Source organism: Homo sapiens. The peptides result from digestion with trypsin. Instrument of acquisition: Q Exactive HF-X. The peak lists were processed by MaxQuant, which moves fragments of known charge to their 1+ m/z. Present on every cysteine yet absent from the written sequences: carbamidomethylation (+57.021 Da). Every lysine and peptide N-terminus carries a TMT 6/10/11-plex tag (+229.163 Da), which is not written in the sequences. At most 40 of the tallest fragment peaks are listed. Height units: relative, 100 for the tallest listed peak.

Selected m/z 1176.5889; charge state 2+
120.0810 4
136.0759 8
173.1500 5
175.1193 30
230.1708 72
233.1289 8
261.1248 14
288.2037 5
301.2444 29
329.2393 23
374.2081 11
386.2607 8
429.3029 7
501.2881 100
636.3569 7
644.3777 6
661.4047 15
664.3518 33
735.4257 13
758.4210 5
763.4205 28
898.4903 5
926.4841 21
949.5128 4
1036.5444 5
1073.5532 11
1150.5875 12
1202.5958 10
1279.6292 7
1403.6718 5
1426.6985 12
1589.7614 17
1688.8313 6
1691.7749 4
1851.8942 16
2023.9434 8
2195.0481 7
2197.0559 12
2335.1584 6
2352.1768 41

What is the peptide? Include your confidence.
1. VGDYVYFENSSSNPYLIR	very strong

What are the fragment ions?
{"501.2881": "b3", "230.1708": "cleaved tag", "2352.1768": "parent", "664.3518": "b4", "175.1193": "y1", "301.2444": "a1", "763.4205": "b5", "329.2393": "b1", "926.4841": "b6", "1589.7614": "y13", "1851.8942": "y15", "661.4047": "y5", "261.1248": "int PY", "735.4257": "a5", "1426.6985": "y12", "1150.5875": "y10", "374.2081": "int PYL", "1073.5532": "b7", "1202.5958": "b8", "2023.9434": "y17", "386.2607": "b2", "233.1289": "int PY-CO", "136.0759": "immonium Y", "636.3569": "a4", "1279.6292": "y11", "644.3777": "y5-NH3", "1688.8313": "y14", "898.4903": "a6", "1036.5444": "y9", "1403.6718": "b10", "758.4210": "y6-NH3", "288.2037": "y2", "1691.7749": "b13", "949.5128": "y8", "120.0810": "immonium F"}